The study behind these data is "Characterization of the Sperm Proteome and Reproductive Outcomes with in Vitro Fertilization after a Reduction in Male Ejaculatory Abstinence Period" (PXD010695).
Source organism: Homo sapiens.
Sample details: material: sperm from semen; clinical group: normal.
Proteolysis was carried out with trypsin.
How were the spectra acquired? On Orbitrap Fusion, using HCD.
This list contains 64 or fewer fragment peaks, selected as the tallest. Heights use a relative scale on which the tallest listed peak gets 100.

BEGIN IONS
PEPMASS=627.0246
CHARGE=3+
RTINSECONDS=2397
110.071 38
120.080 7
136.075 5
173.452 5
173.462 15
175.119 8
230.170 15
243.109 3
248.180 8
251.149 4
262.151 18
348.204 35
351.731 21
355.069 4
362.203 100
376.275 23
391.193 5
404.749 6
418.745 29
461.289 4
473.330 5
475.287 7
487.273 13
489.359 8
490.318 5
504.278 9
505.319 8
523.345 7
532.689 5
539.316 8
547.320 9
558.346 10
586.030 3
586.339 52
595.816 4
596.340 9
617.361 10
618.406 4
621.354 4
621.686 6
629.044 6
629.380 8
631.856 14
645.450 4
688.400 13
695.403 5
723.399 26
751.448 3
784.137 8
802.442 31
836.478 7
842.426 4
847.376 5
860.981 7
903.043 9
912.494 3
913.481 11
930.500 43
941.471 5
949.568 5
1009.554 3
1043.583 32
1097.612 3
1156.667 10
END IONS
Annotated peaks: 362.20 (b4++); 586.34 (b3); 930.50 (y8); 110.07 (H immonium); 1043.58 (y9); 802.44 (y7); 418.75 (b5++); 723.40 (b4); 262.15 (y2); 230.17 (intact tag); 631.86 (b9++); 688.40 (y6); 487.27 (b2); 913.48 (y8-NH3); 558.35 (a3); 617.36 (y5); 1156.67 (y10); 596.34 (b8++); 504.28 (y4); 539.32 (b7++); 175.12 (y1); 475.29 (b6++); 836.48 (b5); 621.69 (p-NH3+++ isotope); 391.19 (y3); 695.40 (a4); 949.57 (b6); 251.15 (internal HL); 621.35 (p-NH3+++); 243.11 (internal QN); 912.49 (y8-H2O)
First choice: [+229.1629]-EQVHLIQNAIIESR - 99%
Molecular formula: C79[13C]4H140N23[15N]O25
Calculated monoisotopic mass: 1878.0526 Da
Precursor error: -0.3 ppm
Intensity explained: 68%
Bond coverage: 12 of 13
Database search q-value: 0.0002
Species: Homo sapiens
Neutral mass: 1878.052 Da